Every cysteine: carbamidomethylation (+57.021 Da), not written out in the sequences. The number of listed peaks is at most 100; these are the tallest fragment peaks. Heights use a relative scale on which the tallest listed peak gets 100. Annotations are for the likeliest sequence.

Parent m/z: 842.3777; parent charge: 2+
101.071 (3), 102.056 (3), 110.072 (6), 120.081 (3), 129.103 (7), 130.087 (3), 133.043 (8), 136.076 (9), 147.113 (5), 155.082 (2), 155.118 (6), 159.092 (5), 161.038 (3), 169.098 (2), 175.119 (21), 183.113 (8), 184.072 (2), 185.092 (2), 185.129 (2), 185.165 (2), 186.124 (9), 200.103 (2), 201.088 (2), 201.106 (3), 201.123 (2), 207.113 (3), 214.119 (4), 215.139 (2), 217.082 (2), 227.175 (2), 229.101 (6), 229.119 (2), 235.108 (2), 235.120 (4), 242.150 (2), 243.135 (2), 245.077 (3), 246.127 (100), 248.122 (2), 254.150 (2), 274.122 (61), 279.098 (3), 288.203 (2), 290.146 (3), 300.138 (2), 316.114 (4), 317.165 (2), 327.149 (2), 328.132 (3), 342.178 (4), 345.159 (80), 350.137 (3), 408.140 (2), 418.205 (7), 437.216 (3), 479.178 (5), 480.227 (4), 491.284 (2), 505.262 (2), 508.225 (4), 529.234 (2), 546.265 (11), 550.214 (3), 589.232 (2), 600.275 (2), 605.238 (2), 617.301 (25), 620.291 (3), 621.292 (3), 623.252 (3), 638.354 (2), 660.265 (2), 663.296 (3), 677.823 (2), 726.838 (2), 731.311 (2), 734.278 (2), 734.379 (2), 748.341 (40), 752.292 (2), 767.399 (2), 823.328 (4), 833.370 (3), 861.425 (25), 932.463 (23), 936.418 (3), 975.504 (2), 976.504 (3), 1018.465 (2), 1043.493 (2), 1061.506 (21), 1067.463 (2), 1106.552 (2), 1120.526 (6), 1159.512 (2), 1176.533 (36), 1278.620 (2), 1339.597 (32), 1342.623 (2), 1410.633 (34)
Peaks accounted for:
175.119  y1
290.146  y2
418.205  y3
546.265  y4
617.301  y5
748.341  y6
861.425  y7
932.463  y8
1061.506  y9
1176.533  y10
1339.597  y11
1410.633  y12
274.122  b2
345.159  b3
508.225  b4
623.252  b5
752.292  b6
823.328  b7
936.418  b8
1067.463  b9
529.234  y4-NH3
600.275  y5-NH3
731.311  y6-NH3
1043.493  y9-H2O
1159.512  y10-NH3
327.149  b3-H2O
605.238  b5-H2O
734.278  b6-H2O
133.043  a1
246.127  a2
317.165  a3
480.227  a4
833.370  precursor-H2O++
185.129  internal LA
200.103  internal AQ
201.088  internal EA
207.113  internal AY-CO
217.082  internal DE-CO
235.108  internal AY
245.077  internal DE
279.098  internal YD
316.114  internal DEA
350.137  internal AYD
408.140  internal YDE
479.178  internal AYDE
101.071  imm(Q)
102.056  imm(E)
136.076  imm(Y)
Sequences that fit:
1. CLAYDEAIMAQQDR - 99%
Mods: only the fixed ones
Elemental formula: C69H110N20O25S2
Explained intensity: 80%
From protein: Ubiquitin thioesterase OTUB1 (OTUB1, Q96FW1)
Protein positions: 23-36
Organism: Homo sapiens
Observed mass: 1682.741 Da

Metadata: Source organism: Homo sapiens. Conditions of this sample: material: bladder tissue; method: LC-MS/MS, Q Exactive HF. MS/MS fragmentation: HCD.